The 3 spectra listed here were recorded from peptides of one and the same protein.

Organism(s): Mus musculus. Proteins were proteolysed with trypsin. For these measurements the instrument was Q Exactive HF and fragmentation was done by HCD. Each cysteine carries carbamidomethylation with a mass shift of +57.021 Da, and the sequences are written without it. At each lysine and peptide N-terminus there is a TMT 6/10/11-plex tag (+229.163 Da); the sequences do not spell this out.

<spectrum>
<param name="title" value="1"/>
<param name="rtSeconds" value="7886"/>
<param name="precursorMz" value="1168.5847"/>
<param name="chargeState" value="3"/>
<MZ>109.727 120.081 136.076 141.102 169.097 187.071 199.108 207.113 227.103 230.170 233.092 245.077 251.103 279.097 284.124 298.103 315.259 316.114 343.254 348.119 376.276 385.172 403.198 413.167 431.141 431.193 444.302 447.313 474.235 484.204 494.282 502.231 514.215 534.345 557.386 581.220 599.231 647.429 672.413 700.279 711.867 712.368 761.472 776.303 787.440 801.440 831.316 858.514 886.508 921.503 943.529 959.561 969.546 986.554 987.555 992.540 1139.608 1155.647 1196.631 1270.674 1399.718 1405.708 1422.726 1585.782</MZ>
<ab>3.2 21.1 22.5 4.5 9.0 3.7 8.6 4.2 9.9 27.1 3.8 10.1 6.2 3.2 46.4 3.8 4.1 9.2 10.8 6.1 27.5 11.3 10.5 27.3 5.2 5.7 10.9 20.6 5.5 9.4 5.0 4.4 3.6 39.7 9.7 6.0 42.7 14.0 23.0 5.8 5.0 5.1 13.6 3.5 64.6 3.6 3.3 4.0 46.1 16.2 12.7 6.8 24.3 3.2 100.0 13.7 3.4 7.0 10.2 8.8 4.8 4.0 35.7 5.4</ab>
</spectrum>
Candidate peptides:
1. LTIDDVTPADEADYSFVPEGFACNLSAK: high, 99%
Labelled peaks: imm. F 120.081, imm. Y 136.076, PA-CO internal 141.102, PA internal 169.097, AD internal 187.071, TP internal 199.108, PE internal 227.103, tag ion 230.170, YS-H2O internal 233.092, DE internal 245.077, YS internal 251.103, DY internal 279.097, PAD internal 284.124, ADE-H2O internal 298.103, a1 315.259, ADE internal 316.114, b1 343.254, y1 376.276, TPAD internal 385.172, PADE internal 413.167, DEAD internal 431.141, PEGF internal 431.193, b2 444.302, y2 447.313, PADEA internal 484.204, PEGFA internal 502.231, y3 534.345, b3 557.386, PADEAD internal 599.231, y4 647.429, b4 672.413, y11²⁺ 711.867, y11²⁺ iso1 712.368, y5 761.472, b5 787.440, a6 858.514, b6 886.508, y6 921.503, a7 959.561, b7-H2O 969.546, b7 987.555, y7 992.540, y8 1139.608, b9 1155.647, y9 1196.631, b10 1270.674, b11 1399.718, y11-NH3 1405.708, y11 1422.726, b13 1585.782

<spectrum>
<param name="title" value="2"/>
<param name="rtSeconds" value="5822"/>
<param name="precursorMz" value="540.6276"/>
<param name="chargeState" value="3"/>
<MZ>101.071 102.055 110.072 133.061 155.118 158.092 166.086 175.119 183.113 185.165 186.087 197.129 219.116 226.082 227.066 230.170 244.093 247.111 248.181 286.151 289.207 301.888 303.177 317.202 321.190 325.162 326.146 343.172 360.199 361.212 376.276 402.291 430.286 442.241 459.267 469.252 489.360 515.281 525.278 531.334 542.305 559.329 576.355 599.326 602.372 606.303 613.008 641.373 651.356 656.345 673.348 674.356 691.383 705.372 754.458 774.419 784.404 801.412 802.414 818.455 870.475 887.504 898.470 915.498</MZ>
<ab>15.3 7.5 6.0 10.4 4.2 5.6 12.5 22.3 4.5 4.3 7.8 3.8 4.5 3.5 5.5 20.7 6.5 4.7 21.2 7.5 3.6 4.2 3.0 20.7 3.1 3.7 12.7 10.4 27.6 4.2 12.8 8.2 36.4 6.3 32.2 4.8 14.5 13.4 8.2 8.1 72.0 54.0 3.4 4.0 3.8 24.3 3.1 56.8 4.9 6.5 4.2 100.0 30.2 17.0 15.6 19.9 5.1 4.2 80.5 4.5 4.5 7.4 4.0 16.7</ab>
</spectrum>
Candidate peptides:
1. SLEDQLVM(+15.99)VGQR: high, 99%
Labelled peaks: imm. Q 101.071, imm. E 102.055, y1-NH3 158.092, y1 175.119, GQ internal 186.087, VM(+15.99)-CO internal 219.116, tag ion 230.170, DQ internal 244.093, VM(+15.99) internal 247.111, y2-NH3 286.151, a1 289.207, y2 303.177, b1 317.202, y3-NH3 343.172, y3 360.199, a2 402.291, b2 430.286, y4-NH3 442.241, y4 459.267, a3 531.334, y5-CH4SO 542.305, b3 559.329, y5 606.303, y6-CH4SO 641.373, b4-H2O 656.345, b4 674.356, y6 705.372, y7-CH4SO 754.458, a5 774.419, b5-H2O 784.404, b5 802.414, y7 818.455, a6 887.504, b6-NH3 898.470, b6 915.498

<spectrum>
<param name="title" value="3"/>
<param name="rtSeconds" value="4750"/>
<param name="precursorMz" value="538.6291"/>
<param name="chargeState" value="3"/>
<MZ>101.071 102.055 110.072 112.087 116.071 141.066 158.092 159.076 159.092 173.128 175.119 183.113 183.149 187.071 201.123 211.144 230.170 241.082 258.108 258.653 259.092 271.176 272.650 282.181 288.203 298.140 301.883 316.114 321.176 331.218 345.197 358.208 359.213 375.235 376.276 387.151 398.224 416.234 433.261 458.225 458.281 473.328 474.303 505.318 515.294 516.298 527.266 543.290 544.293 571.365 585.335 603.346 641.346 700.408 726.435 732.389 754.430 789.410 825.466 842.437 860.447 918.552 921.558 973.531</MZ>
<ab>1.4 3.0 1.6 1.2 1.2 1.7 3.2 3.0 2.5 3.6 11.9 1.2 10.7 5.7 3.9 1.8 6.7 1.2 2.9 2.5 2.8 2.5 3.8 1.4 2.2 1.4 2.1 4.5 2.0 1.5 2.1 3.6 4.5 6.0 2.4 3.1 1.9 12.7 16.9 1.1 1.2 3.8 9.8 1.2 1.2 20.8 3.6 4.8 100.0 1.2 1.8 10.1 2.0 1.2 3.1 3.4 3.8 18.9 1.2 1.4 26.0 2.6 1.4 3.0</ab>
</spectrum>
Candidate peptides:
1. EGQPLAGEEVSIR: high, 99%
Labelled peaks: imm. Q 101.071, imm. E 102.055, imm. R-NH3 112.087, y1-NH3 158.092, GE-CO internal 159.076, SI-CO internal 173.128, y1 175.119, SI-H2O internal 183.113, PL-CO internal 183.149, GE internal 187.071, SI internal 201.123, PL internal 211.144, tag ion 230.170, EE-H2O internal 241.082, AGE internal 258.108, EE internal 259.092, y2-NH3 271.176, PLA internal 282.181, y2 288.203, GEE internal 316.114, a1 331.218, y3-NH3 358.208, b1 359.213, y3 375.235, AGEE internal 387.151, b2-H2O 398.224, b2 416.234, y4 474.303, a3 516.298, b3-NH3 527.266, b3 544.293, y5-H2O 585.335, y5 603.346, b4 641.346, a5 726.435, y6 732.389, b5 754.430, y7 789.410, b6 825.466, y8-H2O 842.437, y8 860.447, y9 973.531

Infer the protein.
Myosin-binding protein C, cardiac-type (Mybpc3, O70468).

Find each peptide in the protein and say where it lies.
SLEDQLVMVGQR (455-466), LTIDDVTPADEADYSFVPEGFACNLSAK (597-624), EGQPLAGEEVSIR (1006-1018).

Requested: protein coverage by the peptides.
The peptides include 53 of the 1270 residues of the protein (4%).